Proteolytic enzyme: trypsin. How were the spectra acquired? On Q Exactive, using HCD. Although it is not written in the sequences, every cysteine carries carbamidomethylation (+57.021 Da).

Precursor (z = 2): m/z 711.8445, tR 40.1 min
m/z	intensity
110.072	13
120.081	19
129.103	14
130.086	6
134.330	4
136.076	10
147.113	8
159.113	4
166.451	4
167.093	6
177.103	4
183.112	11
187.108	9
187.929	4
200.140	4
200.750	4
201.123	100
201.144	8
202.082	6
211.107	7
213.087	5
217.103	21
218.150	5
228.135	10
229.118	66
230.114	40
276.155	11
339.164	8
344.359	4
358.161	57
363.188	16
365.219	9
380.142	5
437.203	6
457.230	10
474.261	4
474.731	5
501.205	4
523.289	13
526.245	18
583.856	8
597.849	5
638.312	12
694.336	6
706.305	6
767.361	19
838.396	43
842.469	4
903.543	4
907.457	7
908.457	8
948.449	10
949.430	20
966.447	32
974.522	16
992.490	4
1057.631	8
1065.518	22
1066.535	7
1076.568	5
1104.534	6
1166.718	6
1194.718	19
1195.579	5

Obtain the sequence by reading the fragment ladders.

Taking the precursor at m/z 711.8445 with its charge of 2+, we get a neutral mass of 1421.674 Da.

y series, C-terminal residue first, counted from water plus a proton (19.018):
y1 147.113: +128.095 = K
y2 218.150: +71.037 = A
y3 365.219: +147.069 = F
y5 523.289: +158.070 = a gap consistent with A + S, or G + T
y6 638.312: +115.023 = D
y7 767.361: +129.049 = E
y8 838.396: +71.035 = A
y9 966.447: +128.051 = Q
y10 1065.518: +99.071 = V
Last y -> MH+ (whole peptide): 357.16 = a stretch of undetermined residues

b ions: N-terminus first, starting mass one proton (1.007):
b2 229.118: +228.111 = a gap consistent with D + L/I, or E + V, or M + P
b3 358.161: +129.043 = E
b4 457.230: +99.069 = V

Result: <gap 228.111>EVQAED<gap 158.070>FAK, incomplete where a mass is shown.

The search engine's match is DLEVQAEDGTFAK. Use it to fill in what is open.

Gap 228.111 -> DL (228.111)
Gap 158.070 -> GT (158.069)
Total: 1421.667 Da calculated, 1421.674 Da from the precursor.

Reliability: very high, 99%
Marked peaks: 201.123 a2; 229.118 b2; 358.161 b3; 838.396 y8; 966.447 y9; 1065.518 y10; 949.430 y9-NH3; 120.081 immonium F; 767.361 y7; 129.103 y1-H2O; 523.289 y5; 638.312 y6; 948.449 y9-H2O; 457.230 b4; 228.135 internal VQ; 365.219 y3; 147.113 y1; 211.107 b2-H2O; 130.086 y1-NH3; 474.731 y9-H2O++; 218.150 y2; 200.140 y2-H2O